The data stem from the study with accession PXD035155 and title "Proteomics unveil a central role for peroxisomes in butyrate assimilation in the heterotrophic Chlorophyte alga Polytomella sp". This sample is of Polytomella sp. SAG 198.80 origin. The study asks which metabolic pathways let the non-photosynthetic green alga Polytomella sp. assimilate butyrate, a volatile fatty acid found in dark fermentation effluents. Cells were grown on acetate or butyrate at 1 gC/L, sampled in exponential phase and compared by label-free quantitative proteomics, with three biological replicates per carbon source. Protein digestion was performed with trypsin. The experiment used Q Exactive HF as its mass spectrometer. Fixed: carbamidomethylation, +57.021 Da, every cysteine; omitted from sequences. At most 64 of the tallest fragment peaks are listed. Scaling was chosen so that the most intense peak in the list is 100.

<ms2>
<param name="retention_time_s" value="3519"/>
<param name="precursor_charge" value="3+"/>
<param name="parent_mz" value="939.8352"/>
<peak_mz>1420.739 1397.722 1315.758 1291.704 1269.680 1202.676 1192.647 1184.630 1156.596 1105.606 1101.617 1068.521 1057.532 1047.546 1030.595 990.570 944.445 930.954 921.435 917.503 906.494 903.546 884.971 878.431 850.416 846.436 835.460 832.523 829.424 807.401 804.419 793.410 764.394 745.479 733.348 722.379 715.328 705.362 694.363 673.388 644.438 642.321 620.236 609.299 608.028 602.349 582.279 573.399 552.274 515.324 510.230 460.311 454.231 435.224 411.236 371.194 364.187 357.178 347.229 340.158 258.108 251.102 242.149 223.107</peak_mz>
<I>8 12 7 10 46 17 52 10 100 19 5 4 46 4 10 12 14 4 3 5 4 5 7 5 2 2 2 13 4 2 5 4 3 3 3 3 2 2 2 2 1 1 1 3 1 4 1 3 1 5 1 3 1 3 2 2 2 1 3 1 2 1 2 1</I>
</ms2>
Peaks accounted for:
347.229 y3 +SIK
460.311 y4 +L
573.399 y5 +L
644.438 y6 +A
745.479 y7 +T
832.523 y8 +S
903.546 y9 +A
990.570 y10 +S
1105.606 y11 +D
1192.647 y12 +S
1291.704 y13 +V
1420.739 y14 +E
251.102 b2 +SY
364.187 b3 +I
435.224 b4 +A
829.424 b8
944.445 b9 +D
1057.532 b10 +L
1156.596 b11 +V
1269.680 b12 +I
1397.722 b13 +Q
804.419 b15-18^2+
223.107 a2
242.149 internal IQ
258.108 internal QE
357.178 internal QEV
371.194 internal IQE
Potential peptides:
* SYIALGSHDLVIQEVSDSASTALLSIK (99%)
Calculated mass: 2816.4808 Da | Error: +1.1 ppm | Intensity explained: 73% | Bond coverage: 20 of 26 | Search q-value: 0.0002 | Protein: Coatomer subunit epsilon (PPAR00522_LOCUS17891, A0A7S0VBN2) | Protein positions: 45-71